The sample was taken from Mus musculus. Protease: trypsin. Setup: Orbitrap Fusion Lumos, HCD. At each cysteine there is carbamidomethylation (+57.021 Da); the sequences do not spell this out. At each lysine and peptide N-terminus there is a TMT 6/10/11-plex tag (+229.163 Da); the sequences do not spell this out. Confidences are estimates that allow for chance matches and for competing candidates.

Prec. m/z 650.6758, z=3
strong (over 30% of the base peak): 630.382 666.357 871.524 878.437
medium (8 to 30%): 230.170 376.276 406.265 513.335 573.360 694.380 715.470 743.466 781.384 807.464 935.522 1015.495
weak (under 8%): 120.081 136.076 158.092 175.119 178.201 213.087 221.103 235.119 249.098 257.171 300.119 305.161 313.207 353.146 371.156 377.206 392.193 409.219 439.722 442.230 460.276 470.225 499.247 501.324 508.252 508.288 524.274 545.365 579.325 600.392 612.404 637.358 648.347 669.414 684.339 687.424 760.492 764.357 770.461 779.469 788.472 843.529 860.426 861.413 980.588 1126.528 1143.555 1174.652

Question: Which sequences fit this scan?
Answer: M[+15.9949]FLGIQHPDSAVSFR [99%]

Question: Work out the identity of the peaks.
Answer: y8 (878.437), y6 (666.357), b4-64 (630.382), b6-64 (871.524), b4 (694.380), b5-64 (743.466), y7 (781.384), b5 (807.464), y9 (1015.495), b6 (935.522), b3-64 (573.360), cleaved tag (230.170), PDSA internal (371.156), y1 (175.119), b2-64 (460.276), b2 (524.274), b3 (637.358), a5 (779.469), b1 (377.206), y5 (579.325), y8-18 (860.426), y4 (508.288), y3 (409.219), PD internal (213.087), y9-18^2 (499.247), y7-17 (764.357), PDS internal (300.119), y10 (1143.555), y8-17 (861.413), imm(F) (120.081), y9^2 (508.252), PDSAV internal (470.225), y2-17 (305.161), y8^2 (439.722), HP internal (235.119), y3-17 (392.193), y6-18 (648.347), y1-17 (158.092), y10-17 (1126.528)

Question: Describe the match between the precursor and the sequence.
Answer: Expected m/z 650.6750; deviation +1.2 ppm.

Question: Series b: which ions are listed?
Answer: b1, b2, b3, b4, b5 and b6.